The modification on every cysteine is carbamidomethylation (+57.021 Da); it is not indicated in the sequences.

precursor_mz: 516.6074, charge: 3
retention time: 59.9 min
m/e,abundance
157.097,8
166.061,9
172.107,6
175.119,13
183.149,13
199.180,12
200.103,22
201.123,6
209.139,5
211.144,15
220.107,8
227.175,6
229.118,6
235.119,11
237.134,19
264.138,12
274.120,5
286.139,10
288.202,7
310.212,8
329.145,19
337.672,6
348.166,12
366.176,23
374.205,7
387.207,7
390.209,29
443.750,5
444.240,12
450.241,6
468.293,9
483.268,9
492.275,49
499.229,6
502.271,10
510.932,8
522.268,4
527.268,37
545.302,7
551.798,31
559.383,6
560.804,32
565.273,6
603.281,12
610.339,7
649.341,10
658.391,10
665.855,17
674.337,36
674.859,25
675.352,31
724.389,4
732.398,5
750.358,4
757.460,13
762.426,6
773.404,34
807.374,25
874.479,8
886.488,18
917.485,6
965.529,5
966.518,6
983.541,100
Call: (carb)-GVEVHPLVFHTNR
Certainty: 99%
Next best: nothing close
Chemical formula: C69H106N22O19; Monoisotopic mass: 1546.8005 Da; Explained intensity: 74%; Taxon: Homo sapiens; Stretches of unproven order: T11-N12
Assignments:
a2: 172.107
y1: 175.119
internal-PL-CO: 183.149
b2: 200.103
internal-VE-CO: 201.123
internal-VH-CO: 209.139
internal-PL: 211.144
internal-VE: 229.118
internal-HP: 235.119
internal-VH: 237.134
y4++: 264.138
internal-PLV: 310.212
b3: 329.145
y5++: 337.672
internal-EVH-H2O: 348.166
internal-EVH: 366.176
y6++: 387.207
y3: 390.209
y7++: 443.750
y11+++: 450.241
y8-H2O++: 483.268
y8++: 492.275
b9-H2O++: 502.271
p-NH3+++: 510.932
y4: 527.268
y9-H2O++: 551.798
y9++: 560.804
b5: 565.273
y10++: 610.339
y11-H2O++: 665.855
y5: 674.337
y11++: 674.859
y12++: 724.389
y6: 773.404
b8: 874.479
y7: 886.488
y8-H2O: 965.529
y8-NH3: 966.518
y8: 983.541

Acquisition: Sampled organism(s): Homo sapiens. The sample: strain: NB4; material: cells; medium: RPMI-1640; method: label-free nanoLC-MS/MS, Q Exactive, Top10 HCD. Fragmented by HCD.